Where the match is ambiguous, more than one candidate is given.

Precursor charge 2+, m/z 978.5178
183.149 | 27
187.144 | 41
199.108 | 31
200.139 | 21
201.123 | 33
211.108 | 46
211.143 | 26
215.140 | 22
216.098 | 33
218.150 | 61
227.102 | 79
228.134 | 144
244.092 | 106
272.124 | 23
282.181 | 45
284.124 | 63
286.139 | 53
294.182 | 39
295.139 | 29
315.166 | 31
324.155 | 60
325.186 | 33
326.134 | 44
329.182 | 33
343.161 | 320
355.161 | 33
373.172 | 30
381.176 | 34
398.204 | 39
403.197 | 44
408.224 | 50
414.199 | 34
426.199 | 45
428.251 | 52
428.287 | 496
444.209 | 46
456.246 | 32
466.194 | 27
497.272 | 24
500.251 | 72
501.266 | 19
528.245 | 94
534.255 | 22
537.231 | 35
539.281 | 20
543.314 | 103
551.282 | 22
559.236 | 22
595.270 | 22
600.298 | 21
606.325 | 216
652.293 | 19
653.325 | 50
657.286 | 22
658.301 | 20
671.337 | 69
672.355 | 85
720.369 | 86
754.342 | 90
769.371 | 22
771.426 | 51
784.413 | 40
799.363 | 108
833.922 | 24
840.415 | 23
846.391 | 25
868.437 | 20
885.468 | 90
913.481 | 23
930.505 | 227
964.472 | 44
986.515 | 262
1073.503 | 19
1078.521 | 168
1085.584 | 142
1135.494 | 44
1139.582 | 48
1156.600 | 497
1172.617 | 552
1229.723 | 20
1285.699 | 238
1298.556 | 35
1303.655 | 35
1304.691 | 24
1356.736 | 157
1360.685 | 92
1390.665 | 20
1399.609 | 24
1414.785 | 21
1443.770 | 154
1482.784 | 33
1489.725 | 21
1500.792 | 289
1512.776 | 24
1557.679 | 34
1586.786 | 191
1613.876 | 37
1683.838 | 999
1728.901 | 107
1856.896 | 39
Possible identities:
* VQDLGSAISVTNVEDPLAK | 0.99
Monoisotopic mass: 1955.0211 Da; Backbone bonds with an ion: 15 of 18; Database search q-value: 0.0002; From protein: NAD-dependent histone deacetylase SIR2 (SIR2, P06700); Order not fixed by the main ion series: V1-Q2, P16-L17, A18-K19
Peak identities: y2 (218.150), y4 (428.287), y5 (543.314), y6 (672.355), y7 (771.426), y8 (885.468), y9 (986.515), y10 (1085.584), y11 (1172.617), y12 (1285.699), y13 (1356.736), y14 (1443.770), y15 (1500.792), y16 (1613.876), y17 (1728.901), b2 (228.134), b3 (343.161), b4 (456.246), b6 (600.298), b7 (671.337), b8 (784.413), y2-NH3 (201.123), y8-NH3 (868.437), y15-H2O (1482.784), b2-NH3 (211.108), b3-NH3 (326.134), b7-H2O (653.325), a2 (200.139), a3 (315.166), a4 (428.251), PL-CO internal (183.149), PL internal (211.143), TN internal (216.098), QD internal (244.092), PLA internal (282.181), DLG internal (286.139), LGSA internal (329.182), DLGS internal (373.172), QDLG internal (414.199), TNVE internal (444.209)

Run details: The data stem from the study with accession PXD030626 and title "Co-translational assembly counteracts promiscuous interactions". Organism(s): Saccharomyces cerevisiae. The sample: material: affinity pull-down eluate. Cleavage enzyme: trypsin. Run on Orbitrap Fusion Lumos. Fragment m/z values are singly charged equivalents where a charge could be assigned, and as recorded otherwise.